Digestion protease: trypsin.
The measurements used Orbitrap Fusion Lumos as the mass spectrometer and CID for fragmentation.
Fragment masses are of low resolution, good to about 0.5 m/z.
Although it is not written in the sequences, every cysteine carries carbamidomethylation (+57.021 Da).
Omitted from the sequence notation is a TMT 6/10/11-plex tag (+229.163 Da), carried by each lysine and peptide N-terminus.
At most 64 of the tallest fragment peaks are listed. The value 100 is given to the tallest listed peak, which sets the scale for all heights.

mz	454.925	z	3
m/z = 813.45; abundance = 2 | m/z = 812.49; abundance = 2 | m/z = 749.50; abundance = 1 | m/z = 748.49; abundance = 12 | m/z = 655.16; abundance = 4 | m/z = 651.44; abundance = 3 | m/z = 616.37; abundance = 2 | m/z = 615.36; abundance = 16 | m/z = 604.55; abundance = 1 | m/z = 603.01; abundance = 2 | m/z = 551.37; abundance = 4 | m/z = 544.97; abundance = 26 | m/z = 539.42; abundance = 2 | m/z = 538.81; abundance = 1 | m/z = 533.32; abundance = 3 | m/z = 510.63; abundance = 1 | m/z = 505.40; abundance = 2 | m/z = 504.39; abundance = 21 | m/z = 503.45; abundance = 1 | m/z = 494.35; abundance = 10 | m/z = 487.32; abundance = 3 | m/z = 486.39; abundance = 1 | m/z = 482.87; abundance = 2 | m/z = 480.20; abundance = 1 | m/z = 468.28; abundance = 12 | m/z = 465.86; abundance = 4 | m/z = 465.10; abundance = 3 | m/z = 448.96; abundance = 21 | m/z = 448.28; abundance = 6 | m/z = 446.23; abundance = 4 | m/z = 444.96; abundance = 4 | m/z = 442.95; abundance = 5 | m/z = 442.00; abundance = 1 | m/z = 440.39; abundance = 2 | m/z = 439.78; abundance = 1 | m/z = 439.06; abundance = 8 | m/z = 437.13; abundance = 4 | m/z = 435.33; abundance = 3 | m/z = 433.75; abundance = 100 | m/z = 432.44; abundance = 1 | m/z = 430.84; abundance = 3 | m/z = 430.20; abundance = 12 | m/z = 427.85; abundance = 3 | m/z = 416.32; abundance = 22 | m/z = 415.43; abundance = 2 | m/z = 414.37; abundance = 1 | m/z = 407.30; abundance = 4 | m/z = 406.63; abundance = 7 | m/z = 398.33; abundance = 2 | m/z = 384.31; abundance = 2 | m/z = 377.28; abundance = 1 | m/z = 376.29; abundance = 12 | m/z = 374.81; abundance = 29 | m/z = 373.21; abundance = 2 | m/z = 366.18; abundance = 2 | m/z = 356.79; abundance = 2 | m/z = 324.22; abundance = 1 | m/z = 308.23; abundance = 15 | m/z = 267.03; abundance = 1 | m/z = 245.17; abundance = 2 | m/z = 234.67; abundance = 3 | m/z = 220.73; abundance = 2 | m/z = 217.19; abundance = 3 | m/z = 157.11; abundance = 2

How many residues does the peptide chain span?
It has 7 residues.

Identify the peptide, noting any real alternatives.
THM(+15.99)PFQK
Probability correct: 0.99

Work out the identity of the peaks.
376.29 = y1; 504.39 = y2; 651.44 = y3; 748.49 = y4; 374.81 = y4++; 448.28 = y5++; 468.28 = b2; 234.67 = b2++; 615.36 = b3; 308.23 = b3++; 430.20 = b5++; 494.35 = b6++; 487.32 = y2-NH3; 440.39 = a2; 377.28 = y1 isotope; 505.40 = y2 isotope; 616.37 = b3 isotope; 749.50 = y4 isotope

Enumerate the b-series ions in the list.
b2, b3, b5 and b6.

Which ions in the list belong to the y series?
y1, y2, y3, y4 and y5.

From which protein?
Galectin-9 (LGALS9, O00182), residues 89 to 95.